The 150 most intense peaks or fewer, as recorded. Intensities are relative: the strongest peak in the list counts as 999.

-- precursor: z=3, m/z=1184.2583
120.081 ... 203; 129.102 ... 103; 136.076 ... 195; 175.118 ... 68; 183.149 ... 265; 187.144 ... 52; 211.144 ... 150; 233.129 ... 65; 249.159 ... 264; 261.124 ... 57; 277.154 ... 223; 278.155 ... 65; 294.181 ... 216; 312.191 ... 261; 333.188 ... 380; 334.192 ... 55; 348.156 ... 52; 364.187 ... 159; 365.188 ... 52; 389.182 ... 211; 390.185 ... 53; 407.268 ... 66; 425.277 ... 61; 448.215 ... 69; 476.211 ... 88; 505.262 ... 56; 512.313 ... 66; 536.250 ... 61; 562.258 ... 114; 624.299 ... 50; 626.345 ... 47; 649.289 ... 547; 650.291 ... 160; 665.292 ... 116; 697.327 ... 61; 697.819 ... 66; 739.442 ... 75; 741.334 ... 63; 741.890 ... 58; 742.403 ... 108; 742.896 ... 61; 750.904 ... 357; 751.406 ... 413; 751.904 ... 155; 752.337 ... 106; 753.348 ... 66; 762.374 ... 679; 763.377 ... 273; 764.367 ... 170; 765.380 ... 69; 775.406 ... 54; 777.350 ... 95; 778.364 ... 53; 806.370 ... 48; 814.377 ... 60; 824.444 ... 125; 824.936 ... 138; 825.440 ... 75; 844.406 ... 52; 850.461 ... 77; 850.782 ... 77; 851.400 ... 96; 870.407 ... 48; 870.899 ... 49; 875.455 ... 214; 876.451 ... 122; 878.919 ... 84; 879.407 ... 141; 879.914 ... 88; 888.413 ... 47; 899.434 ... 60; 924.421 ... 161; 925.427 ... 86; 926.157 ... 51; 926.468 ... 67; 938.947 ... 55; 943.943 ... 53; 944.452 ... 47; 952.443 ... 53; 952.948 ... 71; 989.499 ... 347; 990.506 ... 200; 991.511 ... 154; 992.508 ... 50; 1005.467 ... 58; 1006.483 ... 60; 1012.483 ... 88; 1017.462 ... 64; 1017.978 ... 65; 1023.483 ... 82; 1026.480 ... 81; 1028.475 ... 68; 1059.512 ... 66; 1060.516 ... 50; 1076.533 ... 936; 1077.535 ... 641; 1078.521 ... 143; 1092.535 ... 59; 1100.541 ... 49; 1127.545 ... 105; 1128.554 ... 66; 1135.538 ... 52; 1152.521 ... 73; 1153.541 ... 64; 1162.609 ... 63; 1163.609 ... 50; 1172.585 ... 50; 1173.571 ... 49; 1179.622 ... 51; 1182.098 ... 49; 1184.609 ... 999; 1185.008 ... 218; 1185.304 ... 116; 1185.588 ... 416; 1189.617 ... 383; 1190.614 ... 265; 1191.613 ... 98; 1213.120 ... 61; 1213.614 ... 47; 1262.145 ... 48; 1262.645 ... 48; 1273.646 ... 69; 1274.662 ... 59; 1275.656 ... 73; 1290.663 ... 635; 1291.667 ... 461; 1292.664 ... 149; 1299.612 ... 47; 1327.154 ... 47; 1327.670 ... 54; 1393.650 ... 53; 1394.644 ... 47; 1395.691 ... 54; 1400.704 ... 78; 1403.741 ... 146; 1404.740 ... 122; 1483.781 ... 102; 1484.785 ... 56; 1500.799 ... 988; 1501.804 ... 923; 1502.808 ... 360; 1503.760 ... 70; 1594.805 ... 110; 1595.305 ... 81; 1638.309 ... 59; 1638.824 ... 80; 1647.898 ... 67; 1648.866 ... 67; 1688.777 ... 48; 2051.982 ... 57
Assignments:
  120.081 Imm-F
  136.076 Imm-Y
  175.118 y1
  183.149 internal PI-CO
  211.144 internal PI
  233.129 internal PY-CO
  249.159 a2
  261.124 internal PY
  277.154 b2
  278.155 b2 iso1
  294.181 internal PIT-H2O
  312.191 internal PIT
  333.188 y3
  334.192 y3 iso1
  348.156 internal YSP
  364.187 b3
  365.188 b3 iso1
  389.182 internal PYQ
  390.185 internal PYQ iso1
  425.277 internal PITI
  448.215 y4
  476.211 internal SPYQ
  536.250 internal PYQF
  562.258 y5
  624.299 b5
  649.289 y6
  650.291 y6 iso1
  665.292 internal PYQFE
  741.890 y14-H2O^2+
  742.403 y14-NH3^2+
  750.904 y14^2+
  751.406 y14^2+ iso1
  751.904 y14^2+ iso2
  762.374 y7
  763.377 y7 iso1
  824.444 y15^2+
  870.407 b15-NH3^2+
  875.455 y8
  876.451 y8 iso1
  878.919 b15^2+
  899.434 b7
  943.943 b16-NH3^2+
  944.452 b16-NH3^2+ iso1
  952.443 b16^2+
  952.948 b16^2+ iso1
  989.499 y9
  990.506 y9 iso1
  991.511 y9 iso2
  992.508 y9 iso3
  1017.462 b17-NH3^2+
  1028.475 b8
  1059.512 y10-NH3
  1060.516 y10-NH3 iso1
  1076.533 y10
  1077.535 y10 iso1
  1127.545 b9
  1128.554 b9 iso1
  1172.585 y11-NH3
  1189.617 y11
  1190.614 y11 iso1
  1191.613 y11 iso2
  1262.145 y23^2+
  1262.645 y23^2+ iso1
  1273.646 y12-NH3
  1290.663 y12
  1291.667 y12 iso1
  1292.664 y12 iso2
  1403.741 y13
  1404.740 y13 iso1
  1483.781 y14-NH3
  1484.785 y14-NH3 iso1
  1500.799 y14
  1501.804 y14 iso1
  1502.808 y14 iso2
  1638.309 b29^2+
  1638.824 b29^2+ iso1
Candidate sequences:
#1 LYSPYQFEVKNANSDFFPITISNILSNDGTR, 99%
Molecular formula: C161H240N40O51 | Theoretical neutral mass: 3549.7416 Da | Mass error: +3.2 ppm | Share of listed intensity explained: 69% | Neutral mass: 3549.753 Da | Residues whose order the peaks leave open: L1-Y2, P4-Y5, Q6-F7, K10-D15

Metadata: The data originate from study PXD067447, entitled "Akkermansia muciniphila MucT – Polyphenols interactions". Species: Akkermansia muciniphila ATCC BAA-835. Recorded for this sample: strain: MucT (ATCC BAA-835); material: cells; medium: basal medium; treatment: vehicle control; time: 21 h. The peptides come from proteins digested with trypsin. Instrument: Orbitrap Exploris 480; fragmentation: HCD.